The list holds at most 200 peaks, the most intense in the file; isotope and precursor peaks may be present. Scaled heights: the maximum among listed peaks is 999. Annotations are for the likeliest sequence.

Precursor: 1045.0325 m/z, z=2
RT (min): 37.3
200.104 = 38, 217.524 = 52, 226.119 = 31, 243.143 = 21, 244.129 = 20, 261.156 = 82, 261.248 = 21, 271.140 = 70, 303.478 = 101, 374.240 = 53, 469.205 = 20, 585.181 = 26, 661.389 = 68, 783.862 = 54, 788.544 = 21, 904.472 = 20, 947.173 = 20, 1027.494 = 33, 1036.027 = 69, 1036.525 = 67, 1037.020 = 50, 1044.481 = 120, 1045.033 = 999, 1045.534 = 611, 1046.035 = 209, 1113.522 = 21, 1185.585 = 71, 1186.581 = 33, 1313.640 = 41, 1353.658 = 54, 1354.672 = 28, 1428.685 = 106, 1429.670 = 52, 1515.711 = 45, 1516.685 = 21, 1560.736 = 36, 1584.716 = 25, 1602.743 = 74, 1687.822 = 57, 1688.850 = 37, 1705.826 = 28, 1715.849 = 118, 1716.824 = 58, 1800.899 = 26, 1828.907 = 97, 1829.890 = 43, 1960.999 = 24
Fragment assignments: 1045.033 precursor++, 1045.534 precursor++ 13C, 1046.035 precursor++ 13C2, 1715.849 b16, 1428.685 b13, 1828.907 b17, 261.156 y2, 1602.743 b15, 1185.585 b11, 271.140 b3, 1036.027 precursor-H2O++, 661.389 y6, 1036.525 precursor-H2O++ 13C, 1687.822 y15-H2O, 374.240 y3, 1037.020 precursor-H2O++ 13C2, 1515.711 b14, 1313.640 b12, 200.104 b2, 1186.581 b11 13C, 1705.826 y15, 1800.899 y16-H2O, 1584.716 b15-H2O, 243.143 a3, 904.472 y8, 244.129 y2-NH3
Candidate: AQALSSVNREEQDSSLLNK, probability 99%
Mods: none; Mass error: +2.7 ppm; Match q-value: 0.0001; From protein: 26S proteasome non-ATPase regulatory subunit 11 (Rpn6, Q7KLV9); Measured neutral mass: 2088.050 Da

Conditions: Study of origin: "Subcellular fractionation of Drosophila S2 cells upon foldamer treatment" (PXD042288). The sample was sourced from Drosophila melanogaster. The study examines how synthetic foldamers that mimic double-stranded DNA affect the chromatin-bound proteome, with a focus on interference with the origin recognition complex. Drosophila cells were grown with 10 µM foldamer or without foldamer for 48 h, then separated into subcellular fractions for proteomic comparison. Conditions of this sample: material: cultured cells; medium: Schneider's Drosophila medium; time: 48 h. Cleavage enzyme: trypsin. These are HCD spectra acquired on Q Exactive HF.